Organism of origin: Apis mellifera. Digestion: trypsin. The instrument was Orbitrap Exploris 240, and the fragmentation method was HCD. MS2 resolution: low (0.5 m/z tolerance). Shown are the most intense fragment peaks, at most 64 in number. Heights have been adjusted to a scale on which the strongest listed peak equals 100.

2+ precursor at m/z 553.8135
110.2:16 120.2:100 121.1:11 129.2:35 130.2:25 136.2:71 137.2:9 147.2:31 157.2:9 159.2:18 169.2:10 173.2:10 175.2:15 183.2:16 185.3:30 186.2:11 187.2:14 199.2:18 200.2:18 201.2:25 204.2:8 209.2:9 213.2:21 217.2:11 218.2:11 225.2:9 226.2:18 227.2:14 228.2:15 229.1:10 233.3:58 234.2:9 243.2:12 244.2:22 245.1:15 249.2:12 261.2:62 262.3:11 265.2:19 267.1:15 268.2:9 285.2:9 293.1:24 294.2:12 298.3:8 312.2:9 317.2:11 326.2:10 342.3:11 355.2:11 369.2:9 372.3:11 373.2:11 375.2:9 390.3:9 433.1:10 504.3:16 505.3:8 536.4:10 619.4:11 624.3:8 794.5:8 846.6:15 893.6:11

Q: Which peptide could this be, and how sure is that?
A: FININSTLGK
Confidence: 0.99

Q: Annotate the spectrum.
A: 129.2 [y1-H2O], 147.2 [y1], 187.2 [y2-NH3], 204.2 [y2], 233.3 [a2], 243.2 [b2-H2O], 261.2 [b2], 317.2 [y3], 375.2 [b3], 619.4 [y6], 846.6 [y8]